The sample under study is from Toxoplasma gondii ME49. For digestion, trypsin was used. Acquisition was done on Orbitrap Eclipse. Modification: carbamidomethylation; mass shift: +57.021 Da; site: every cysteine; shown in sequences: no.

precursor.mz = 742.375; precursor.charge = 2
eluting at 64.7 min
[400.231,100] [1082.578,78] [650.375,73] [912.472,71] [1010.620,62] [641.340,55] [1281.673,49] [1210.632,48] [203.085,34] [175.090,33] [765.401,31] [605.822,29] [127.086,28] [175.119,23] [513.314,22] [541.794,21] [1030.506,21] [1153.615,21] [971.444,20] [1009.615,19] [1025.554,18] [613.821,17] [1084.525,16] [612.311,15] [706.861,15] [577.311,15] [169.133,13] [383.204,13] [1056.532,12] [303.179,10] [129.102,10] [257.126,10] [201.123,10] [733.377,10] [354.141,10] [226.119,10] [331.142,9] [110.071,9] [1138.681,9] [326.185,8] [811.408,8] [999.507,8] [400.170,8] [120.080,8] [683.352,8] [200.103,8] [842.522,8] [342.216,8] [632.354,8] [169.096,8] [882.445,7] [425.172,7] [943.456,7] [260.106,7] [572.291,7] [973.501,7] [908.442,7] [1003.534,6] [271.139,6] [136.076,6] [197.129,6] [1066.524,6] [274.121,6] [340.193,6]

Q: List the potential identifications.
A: AMAGAGLFDHLPQR (very high)

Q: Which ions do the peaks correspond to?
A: 400.231 [y3]; 1082.578 [y9]; 650.375 [y5]; 912.472 [y7]; 641.340 [y12(2+)]; 1281.673 [y12]; 1210.632 [y11]; 203.085 [b2]; 175.090 [a2]; 765.401 [y6]; 605.822 [y11(2+)]; 175.119 [y1]; 513.314 [y4]; 541.794 [y9(2+)]; 1153.615 [y10]; 971.444 [b10]; 1025.554 [y8]; 1084.525 [b11]; 706.861 [y13(2+)]; 577.311 [y10(2+)]; 383.204 [y3-NH3]; 1056.532 [a11]; 303.179 [y2]; 257.126 [int AGAG]; 733.377 [precursor-H2O(2+)]; 226.119 [int PQ]; 331.142 [b4]; 110.071 [immonium H]; 120.080 [immonium F]; 200.103 [int AGA]; 260.106 [int MAG]; 572.291 [b7]; 1066.524 [b11-H2O]; 274.121 [b3]